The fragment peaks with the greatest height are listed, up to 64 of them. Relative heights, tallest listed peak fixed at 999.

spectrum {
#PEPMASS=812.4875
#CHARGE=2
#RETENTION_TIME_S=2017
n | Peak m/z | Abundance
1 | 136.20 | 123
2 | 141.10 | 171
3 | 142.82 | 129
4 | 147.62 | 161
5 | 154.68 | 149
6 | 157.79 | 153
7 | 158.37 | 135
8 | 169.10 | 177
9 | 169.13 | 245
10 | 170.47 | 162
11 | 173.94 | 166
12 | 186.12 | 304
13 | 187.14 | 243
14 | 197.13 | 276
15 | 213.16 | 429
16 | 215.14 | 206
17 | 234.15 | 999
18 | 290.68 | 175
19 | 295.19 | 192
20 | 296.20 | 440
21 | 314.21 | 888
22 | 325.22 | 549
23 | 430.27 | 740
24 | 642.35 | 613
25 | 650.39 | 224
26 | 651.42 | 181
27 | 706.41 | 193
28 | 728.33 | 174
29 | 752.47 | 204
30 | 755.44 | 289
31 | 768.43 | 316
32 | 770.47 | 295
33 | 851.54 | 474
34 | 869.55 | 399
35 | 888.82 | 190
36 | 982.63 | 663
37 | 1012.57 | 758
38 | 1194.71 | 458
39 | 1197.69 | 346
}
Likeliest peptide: VLTIK[Carbamidomethyl]GTVLPDPVKS
Match confidence: 75%
Matched peaks: y2+ 234.15 | y4+ 430.27 | y6+ 642.35 | y7+ 755.44 | y10+ 1012.57 | y11+ 1197.69 | y13++ 706.41 | b2+ 213.16 | b3+ 314.21 | b7+ 770.47 | b8+ 869.55 | b9+ 982.63 | b11+ 1194.71 | b3-H2O+ 296.20 | b6-H2O+ 651.42 | b7-H2O+ 752.47 | b8-H2O+ 851.54 | internal PV-CO 169.13 | internal LT-CO 187.14 | internal PV 197.13 | internal LT 215.14 | internal PVK 325.22

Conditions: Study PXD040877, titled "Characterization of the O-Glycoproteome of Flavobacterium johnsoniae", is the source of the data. The material is from Flavobacterium johnsoniae UW101. Conditions of this sample: strain: UW101; extract: SDS-PAGE gel bands, trypsin digest. Protein digestion was performed with trypsin. The peptides were measured on Orbitrap Fusion Lumos.